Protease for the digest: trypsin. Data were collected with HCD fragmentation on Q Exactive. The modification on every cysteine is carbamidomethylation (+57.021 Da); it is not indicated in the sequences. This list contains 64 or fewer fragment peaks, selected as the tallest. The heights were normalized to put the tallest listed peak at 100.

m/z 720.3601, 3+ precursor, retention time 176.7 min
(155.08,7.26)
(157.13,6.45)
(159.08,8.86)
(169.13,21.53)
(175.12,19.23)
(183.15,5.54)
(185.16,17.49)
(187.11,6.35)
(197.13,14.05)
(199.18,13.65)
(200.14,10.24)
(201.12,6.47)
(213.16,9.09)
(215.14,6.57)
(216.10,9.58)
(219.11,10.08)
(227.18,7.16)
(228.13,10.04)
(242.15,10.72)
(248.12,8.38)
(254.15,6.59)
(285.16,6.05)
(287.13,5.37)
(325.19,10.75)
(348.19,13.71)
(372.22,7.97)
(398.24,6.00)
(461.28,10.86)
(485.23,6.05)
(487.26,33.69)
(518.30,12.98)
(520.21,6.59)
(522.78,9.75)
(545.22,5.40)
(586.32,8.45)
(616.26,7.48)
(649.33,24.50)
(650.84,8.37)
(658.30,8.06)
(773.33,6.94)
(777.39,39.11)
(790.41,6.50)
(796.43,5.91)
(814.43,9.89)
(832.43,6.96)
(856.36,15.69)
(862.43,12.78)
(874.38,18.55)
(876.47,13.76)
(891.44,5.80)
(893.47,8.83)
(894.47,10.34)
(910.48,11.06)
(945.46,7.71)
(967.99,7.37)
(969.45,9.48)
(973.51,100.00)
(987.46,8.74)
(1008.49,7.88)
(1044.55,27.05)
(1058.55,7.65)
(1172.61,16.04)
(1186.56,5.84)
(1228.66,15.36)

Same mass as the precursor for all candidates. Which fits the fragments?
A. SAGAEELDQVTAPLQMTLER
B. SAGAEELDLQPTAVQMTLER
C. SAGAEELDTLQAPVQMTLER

Pick C, SAGAEELDTLQAPVQMTLER.

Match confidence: firm
Identified fragments: b2 (159.08); internal PV-CO (169.13); y1 (175.12); internal PV (197.13); internal VQ-CO (200.14); internal TL (215.14); b3 (216.10); internal VQ (228.13); internal LQ (242.15); b4 (287.13); internal PVQ (325.19); y8++ (487.26); y4 (518.30); y9++ (522.78); b6 (545.22); y5 (649.33); b7 (658.30); b8 (773.33); y6 (777.39); b9-H2O (856.36); b9 (874.38); y7 (876.47); b10-H2O (969.45); y8 (973.51); b10 (987.46); y9 (1044.55); y10 (1172.61); b12 (1186.56)